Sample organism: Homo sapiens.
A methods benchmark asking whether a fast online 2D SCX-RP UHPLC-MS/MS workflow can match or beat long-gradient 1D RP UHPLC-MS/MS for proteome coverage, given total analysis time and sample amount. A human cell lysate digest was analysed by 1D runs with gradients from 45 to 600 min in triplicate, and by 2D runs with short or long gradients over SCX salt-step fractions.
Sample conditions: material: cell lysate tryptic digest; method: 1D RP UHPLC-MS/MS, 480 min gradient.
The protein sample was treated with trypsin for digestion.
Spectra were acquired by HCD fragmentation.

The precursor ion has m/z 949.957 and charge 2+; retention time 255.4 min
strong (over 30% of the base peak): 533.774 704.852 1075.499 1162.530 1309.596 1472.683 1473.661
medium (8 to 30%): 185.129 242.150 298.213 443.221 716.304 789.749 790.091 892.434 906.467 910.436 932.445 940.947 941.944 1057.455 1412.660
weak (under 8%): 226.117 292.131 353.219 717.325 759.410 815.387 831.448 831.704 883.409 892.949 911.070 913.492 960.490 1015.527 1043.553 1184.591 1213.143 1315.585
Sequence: ALIQ[+0.9840]YFSPYVSADMHR
Certainty: low, 60%
Alternatives: ALIQYFSPYVSADMHR with an M+1 precursor (very low, 35%)
Source protein: COP9 signalosome complex subunit 1 (GPS1, Q13098)
Protein positions: 373-388
Organism: Homo sapiens
Neutral mass: 1897.899 Da
Matched peaks for the first candidate: {"y3": 443.221, "y6": 716.304, "y7": 815.387, "y9": 1075.499, "y10": 1162.530, "y11": 1309.596, "y12": 1472.683, "b2": 185.129, "b3": 298.213, "p-H2O^2": 940.947}